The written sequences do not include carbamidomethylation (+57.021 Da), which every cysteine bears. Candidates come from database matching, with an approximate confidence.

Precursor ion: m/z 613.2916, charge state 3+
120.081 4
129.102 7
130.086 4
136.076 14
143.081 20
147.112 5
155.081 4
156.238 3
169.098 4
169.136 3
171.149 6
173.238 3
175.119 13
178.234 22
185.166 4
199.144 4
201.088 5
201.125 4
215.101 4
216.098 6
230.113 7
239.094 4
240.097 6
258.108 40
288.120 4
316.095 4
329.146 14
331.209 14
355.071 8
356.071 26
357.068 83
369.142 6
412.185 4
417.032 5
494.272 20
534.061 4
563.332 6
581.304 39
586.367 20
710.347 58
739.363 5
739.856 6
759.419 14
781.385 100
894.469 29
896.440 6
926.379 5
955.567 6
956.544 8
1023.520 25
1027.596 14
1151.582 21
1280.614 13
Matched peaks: y1 at 175.119, y3 at 331.209, y4 at 494.272, y5 at 581.304, y6 at 710.347, y7 at 781.385, y8 at 894.469, y9 at 1023.520, y11 at 1280.614, b1 at 143.081, b2 at 258.108, b3 at 329.146, b2-H2O at 240.097, b4-H2O at 412.185, b8-H2O at 926.379, a2 at 230.113, internal AE at 201.088, internal DAT at 288.120, Y immonium at 136.076
Possible identities:
* (+43.01)-VDATQEQELAESYGVR, 0.80
Precursor neutral mass: 1836.853 Da

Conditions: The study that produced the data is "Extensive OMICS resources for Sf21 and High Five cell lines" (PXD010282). Organisms in this study: Spodoptera frugiperda and Trichoplusia ni. Sample details: strain: High Five; material: cells; extract: tryptic peptides, high pH reversed-phase prefractionated; method: MaxQuant Andromeda peak list, HCD FTMS. Digestion protease: trypsin. Fragment peaks have been charge-reduced to 1+ wherever their charge could be determined.